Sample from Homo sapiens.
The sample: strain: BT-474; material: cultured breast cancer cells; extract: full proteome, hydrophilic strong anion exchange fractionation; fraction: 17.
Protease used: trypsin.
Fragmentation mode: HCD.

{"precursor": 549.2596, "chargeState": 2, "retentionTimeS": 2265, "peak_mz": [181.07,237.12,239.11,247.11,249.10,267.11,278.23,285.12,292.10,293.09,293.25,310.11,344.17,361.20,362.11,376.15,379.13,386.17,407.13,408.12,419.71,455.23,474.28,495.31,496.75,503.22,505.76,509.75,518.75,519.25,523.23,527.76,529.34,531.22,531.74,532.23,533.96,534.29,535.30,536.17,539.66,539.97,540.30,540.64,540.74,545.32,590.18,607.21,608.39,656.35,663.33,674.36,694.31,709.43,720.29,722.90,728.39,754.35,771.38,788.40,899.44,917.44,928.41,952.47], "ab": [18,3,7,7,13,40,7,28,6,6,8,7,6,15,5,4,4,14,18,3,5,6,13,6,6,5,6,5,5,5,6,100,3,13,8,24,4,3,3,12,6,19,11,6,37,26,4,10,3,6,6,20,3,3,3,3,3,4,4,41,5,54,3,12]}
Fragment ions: 181.07 -> b(1), 292.10 -> b(2)-H2O, 310.11 -> b(2), 344.17 -> y(2)-NH3, 361.20 -> y(2), 407.13 -> b(3)-NH3, 474.28 -> y(3), 536.17 -> b(4)-NH3, 540.74 -> parent-NH3^2+, 545.32 -> y(4), 607.21 -> b(5)-NH3, 656.35 -> y(5)-H2O, 674.36 -> y(5), 720.29 -> b(6)-NH3, 771.38 -> y(6)-NH3, 788.40 -> y(6), 899.44 -> y(7)-H2O, 917.44 -> y(7)
Candidate: (carb)-HENEALWR (confidence 99%)
PTMs: carbamylation on the N-terminus | Precursor error: -0.3 ppm | Intensity explained: 40% | Protein: Heat shock factor protein 1 (HSF1, Q00613) | Residues: 163-170 | Protein's organism: Homo sapiens | Precursor neutral mass: 1096.505 Da | Residues whose order the peaks leave open: W7-R8